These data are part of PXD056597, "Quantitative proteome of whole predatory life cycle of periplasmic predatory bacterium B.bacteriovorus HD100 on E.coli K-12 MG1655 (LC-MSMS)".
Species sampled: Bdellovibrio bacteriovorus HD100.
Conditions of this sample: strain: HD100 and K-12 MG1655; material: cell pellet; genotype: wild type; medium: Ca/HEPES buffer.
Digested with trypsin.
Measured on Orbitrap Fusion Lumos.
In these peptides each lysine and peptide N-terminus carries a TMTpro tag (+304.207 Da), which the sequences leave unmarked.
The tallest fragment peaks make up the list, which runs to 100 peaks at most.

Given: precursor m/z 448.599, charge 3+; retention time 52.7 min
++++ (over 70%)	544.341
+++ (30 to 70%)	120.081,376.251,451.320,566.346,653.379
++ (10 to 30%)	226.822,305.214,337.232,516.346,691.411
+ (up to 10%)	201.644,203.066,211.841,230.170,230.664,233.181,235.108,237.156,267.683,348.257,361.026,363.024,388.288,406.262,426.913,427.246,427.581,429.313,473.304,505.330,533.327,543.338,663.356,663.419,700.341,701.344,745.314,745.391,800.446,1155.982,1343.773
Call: APAFSDK (almost certain, 99%)
Elemental formula: C49[13C]14H100N10[15N]4O17; Monoisotopic mass: 1342.7742 Da; Bond coverage: 6 of 6; Source protein: Maltoporin (lamB, Q6MNL8); Protein positions: 427-433; Observed mass: 1342.775 Da; Residues the ladder does not order: none
Fragment ions:
451.32 y1
566.35 y2
653.38 y3
800.45 y4
376.25 b1
473.30 b2
544.34 b3
691.41 b4
348.26 a1
516.35 a3
663.42 a4
1343.77 p
203.07 int SD
235.11 int FS
120.08 immonium F
305.21 tag ion